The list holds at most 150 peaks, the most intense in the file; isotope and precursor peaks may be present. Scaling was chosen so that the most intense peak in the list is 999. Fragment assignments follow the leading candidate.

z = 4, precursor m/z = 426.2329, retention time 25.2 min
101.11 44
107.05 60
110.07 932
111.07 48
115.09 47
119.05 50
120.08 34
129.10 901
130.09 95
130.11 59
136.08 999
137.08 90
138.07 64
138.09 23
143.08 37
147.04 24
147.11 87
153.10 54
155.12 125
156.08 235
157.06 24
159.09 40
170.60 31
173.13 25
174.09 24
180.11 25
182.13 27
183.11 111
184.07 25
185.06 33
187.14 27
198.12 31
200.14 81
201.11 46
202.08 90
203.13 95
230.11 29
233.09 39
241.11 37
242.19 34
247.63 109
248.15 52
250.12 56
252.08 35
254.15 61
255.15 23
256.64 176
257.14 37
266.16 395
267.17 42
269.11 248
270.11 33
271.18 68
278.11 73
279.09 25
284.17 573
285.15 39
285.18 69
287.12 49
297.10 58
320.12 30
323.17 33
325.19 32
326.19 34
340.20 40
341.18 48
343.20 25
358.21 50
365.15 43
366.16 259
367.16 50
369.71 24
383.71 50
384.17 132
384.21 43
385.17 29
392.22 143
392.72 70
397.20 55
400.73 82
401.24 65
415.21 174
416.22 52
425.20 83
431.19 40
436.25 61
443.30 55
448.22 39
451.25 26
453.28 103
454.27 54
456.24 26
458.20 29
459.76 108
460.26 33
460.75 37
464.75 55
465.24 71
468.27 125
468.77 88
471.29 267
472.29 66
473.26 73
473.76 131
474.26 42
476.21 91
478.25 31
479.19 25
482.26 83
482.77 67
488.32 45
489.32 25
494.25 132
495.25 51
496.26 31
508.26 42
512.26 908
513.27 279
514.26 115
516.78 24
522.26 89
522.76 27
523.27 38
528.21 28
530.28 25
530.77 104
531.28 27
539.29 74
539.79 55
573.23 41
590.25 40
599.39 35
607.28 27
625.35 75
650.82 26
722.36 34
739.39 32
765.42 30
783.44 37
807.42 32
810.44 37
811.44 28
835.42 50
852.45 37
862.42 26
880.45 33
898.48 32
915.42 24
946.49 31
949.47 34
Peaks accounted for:
imm(Y): 136.08
imm(H): 110.07
y4+: 512.26
y1-H2O+: 129.10
y2+: 284.17
y2-H2O+: 266.16
y4+ isotope: 513.27
b5+: 471.29
internal PMH: 366.16
internal MH: 269.11
y4++: 256.64
y3+: 415.21
b8-NH3++: 392.22
y4-H2O+: 494.25
b9-NH3++: 473.76
b2-NH3+: 183.11
b10-NH3++: 530.77
b5-H2O+: 453.28
y1-NH3+: 130.09
internal SN: 202.08
imm(Y) isotope: 137.08
y1+: 147.11
b9++: 482.26
b8++: 400.73
b2+: 200.14
y5+: 625.35
b10++: 539.29
internal NY: 278.11
b9-H2O++: 473.26
b8-NH3++ isotope: 392.72
y2+ isotope: 285.18
b3+: 271.18
b9++ isotope: 482.77
b5+ isotope: 472.29
b8++ isotope: 401.24
b3-NH3+: 254.15
y1-H2O+ isotope: 130.11
internal NY-CO: 250.12
y3-H2O+: 397.20
a5+: 443.30
b10++ isotope: 539.79
y3+ isotope: 416.22
y4-H2O+ isotope: 495.25
b4+: 358.21
internal PMH isotope: 367.16
imm(H) isotope: 111.07
b4-NH3+: 341.18
internal AA-CO: 115.09
a1+: 101.11
internal SNY: 365.15
y2-H2O+ isotope: 267.17
b9-NH3++ isotope: 474.26
b4-H2O+: 340.20
y4++ isotope: 257.14
b8-NH3+: 783.44
internal AA: 143.08
internal MH-CO: 241.11
b6+: 599.39
y6-NH3+: 722.36
internal LK: 242.19
internal MH isotope: 270.11
internal NLP: 325.19
y6+: 739.39
b4-H2O++: 170.60
y4-H2O+ 2nd isotope: 496.26
b9-NH3+: 946.49
internal AAS: 230.11
b2-H2O+: 182.13
b10-NH3++ isotope: 531.28
b10-H2O++: 530.28
internal AASL: 343.20
internal SN-H2O: 184.07
internal SNYN: 479.19
internal SN-CO: 174.09
b3-NH3+ isotope: 255.15
Candidate sequences:
1. KAASLKSNYNLPMHK, 0.99
PTMs: none | Chemical formula: C75H124N22O21S | Calculated monoisotopic mass: 1700.9032 Da | Bond coverage: 12 of 14 | Organism: Homo sapiens | Measured neutral mass: 1700.902 Da | Order not fixed by the main ion series: K1-A2, S7-N8

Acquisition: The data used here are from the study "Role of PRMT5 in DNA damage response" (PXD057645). The sample was prepared from Homo sapiens. Recorded for this sample: treatment: untreated. Digested with trypsin. Spectra from Orbitrap Exploris 240, fragmentation method HCD.